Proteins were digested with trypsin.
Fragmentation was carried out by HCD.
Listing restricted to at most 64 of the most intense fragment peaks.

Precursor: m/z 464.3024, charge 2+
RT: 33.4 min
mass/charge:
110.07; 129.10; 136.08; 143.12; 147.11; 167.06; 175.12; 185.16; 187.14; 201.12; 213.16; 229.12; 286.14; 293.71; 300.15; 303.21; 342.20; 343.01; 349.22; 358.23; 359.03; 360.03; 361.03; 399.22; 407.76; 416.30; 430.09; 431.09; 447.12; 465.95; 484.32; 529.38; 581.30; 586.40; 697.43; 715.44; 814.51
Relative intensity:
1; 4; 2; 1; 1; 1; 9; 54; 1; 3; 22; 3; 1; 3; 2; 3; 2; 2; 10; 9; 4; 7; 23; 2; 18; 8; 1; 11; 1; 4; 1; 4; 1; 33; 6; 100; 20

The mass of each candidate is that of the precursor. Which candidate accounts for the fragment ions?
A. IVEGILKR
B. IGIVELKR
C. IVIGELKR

Select A (IVEGILKR).

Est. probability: 99%
Fragment assignments: 175.12 [y1] | 303.21 [y2] | 416.30 [y3] | 529.38 [y4] | 586.40 [y5] | 293.71 [y5 2+] | 715.44 [y6] | 358.23 [y6 2+] | 814.51 [y7] | 407.76 [y7 2+] | 213.16 [b2] | 342.20 [b3] | 399.22 [b4] | 697.43 [y6-H2O] | 349.22 [y6-H2O 2+] | 185.16 [a2] | 201.12 [VE-CO internal] | 229.12 [VE internal] | 286.14 [VEG internal] | 300.15 [EGI internal]